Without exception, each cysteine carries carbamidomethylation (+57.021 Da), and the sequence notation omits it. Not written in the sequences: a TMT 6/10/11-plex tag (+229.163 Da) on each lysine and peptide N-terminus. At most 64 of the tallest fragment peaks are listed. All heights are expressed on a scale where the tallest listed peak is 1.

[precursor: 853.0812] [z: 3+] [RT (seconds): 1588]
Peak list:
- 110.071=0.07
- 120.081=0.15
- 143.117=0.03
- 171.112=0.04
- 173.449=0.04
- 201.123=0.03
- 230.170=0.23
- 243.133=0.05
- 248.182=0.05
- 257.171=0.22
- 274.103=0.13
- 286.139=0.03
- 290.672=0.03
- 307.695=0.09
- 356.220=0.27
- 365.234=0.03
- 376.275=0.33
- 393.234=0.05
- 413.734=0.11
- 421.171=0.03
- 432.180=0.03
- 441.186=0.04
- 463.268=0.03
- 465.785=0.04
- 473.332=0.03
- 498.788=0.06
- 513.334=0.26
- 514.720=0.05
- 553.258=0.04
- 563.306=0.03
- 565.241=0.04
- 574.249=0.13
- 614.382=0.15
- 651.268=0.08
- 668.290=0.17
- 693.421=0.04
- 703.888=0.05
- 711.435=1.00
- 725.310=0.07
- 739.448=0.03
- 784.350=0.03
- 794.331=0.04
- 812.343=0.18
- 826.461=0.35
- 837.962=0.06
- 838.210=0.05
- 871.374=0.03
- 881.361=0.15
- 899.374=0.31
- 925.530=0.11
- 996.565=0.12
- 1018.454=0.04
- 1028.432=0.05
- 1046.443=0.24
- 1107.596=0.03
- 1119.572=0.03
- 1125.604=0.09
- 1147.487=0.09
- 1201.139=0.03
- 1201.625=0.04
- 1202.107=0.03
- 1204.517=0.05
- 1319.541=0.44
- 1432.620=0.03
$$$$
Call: YCDGSSFTGDIEAVDPTHK (confidence 99%)
Mods: only the fixed ones
Elemental formula: C105[13C]8H171N25[15N]2O38S
Matched intensity: 87%
Bond coverage: 18 of 18
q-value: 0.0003
Precursor neutral mass: 2556.222 Da
Order taken from the database: none
Fragment matches:
imm(H): 110.071
imm(F): 120.081
int. AV-CO: 143.117
int. AV: 171.112
cleaved tag: 230.170
int. IE: 243.133
y2^2: 257.171
int. TGD: 274.103
int. GDI: 286.139
y3^2: 307.695
y4^2: 356.220
a1: 365.234
y1: 376.275
b1: 393.234
y5^2: 413.734
int. FTGD: 421.171
y6^2: 463.268
y7^2: 498.788
y2: 513.334
b2: 553.258
y8^2: 563.306
y3: 614.382
b3: 668.290
y4-H2O: 693.421
y4: 711.435
b4: 725.310
a5: 784.350
b5-H2O: 794.331
b5: 812.343
y5: 826.461
a6: 871.374
b6-H2O: 881.361
b6: 899.374
y6: 925.530
y7: 996.565
a7: 1018.454
b7-H2O: 1028.432
b7: 1046.443
y8-H2O: 1107.596
y8: 1125.604
b8: 1147.487
b9: 1204.517
b10: 1319.541
b11: 1432.620

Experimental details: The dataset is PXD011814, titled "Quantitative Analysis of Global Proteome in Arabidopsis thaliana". In terms of species, the sample is from Arabidopsis thaliana. Conditions of this sample: material: seedling. Digestion was done with trypsin. Run on Q Exactive, fragmented with HCD.